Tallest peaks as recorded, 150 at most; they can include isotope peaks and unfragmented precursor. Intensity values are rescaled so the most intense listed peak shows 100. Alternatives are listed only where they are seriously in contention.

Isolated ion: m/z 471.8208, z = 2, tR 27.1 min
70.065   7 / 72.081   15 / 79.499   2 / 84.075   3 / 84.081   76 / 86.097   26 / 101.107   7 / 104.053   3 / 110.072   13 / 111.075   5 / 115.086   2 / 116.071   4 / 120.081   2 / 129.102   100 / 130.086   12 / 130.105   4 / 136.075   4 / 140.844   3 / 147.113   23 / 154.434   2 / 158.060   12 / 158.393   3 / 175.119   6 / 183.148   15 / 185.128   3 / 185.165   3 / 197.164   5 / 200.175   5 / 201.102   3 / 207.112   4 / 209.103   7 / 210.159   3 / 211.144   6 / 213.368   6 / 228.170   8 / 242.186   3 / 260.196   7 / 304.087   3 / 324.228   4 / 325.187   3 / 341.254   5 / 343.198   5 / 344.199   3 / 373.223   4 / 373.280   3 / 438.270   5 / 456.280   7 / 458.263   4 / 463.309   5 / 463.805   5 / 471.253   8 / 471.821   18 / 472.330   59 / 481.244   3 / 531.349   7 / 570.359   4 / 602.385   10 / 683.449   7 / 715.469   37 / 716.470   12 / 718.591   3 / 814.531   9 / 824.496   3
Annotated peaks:
  147.113 y_1
  260.196 y_2
  373.280 y_3
  531.349 y_5
  602.385 y_6
  715.469 y_7
  814.531 y_8
  228.170 b_2
  341.254 b_3
  570.359 b_6
  683.449 b_7
  129.102 y_1-H2O
  130.086 y_1-NH3
  242.186 y_2-H2O
  210.159 b_2-H2O
  211.144 b_2-NH3
  324.228 b_3-NH3
  101.107 a_1
  200.175 a_2
  463.309 precursor-NH3++
  471.821 precursor++
  343.198 LAGT internal
  72.081 Imm-V
  84.081 Imm-K-NH3
  86.097 Imm-L/I
  130.105 y_1-H2O isotope
  716.470 y_7 isotope
Putative peptide: KVLAGTLLK
Est. probability: 0.99
Modifications: none
Chemical formula: C44H83N11O11
Monoisotopic mass: 941.6274 Da
Error: -0.3 ppm
Explained intensity: 65%
Bond coverage: 7 of 8
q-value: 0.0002
Order not shown by the fragments: G5-T6

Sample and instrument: The specimen is from Maribacter sp. MAR_2009_72. The sample: strain: MAR_2009_72 (DSM 29384); material: cells; medium: HaHa_100V with 0.3 g/L casamino acids; treatment: galactose; dose: 2 g/L; time: harvest at OD600 0.25. Enzyme: trypsin. Peptides were fragmented with HCD and the spectra were recorded on Q Exactive HF.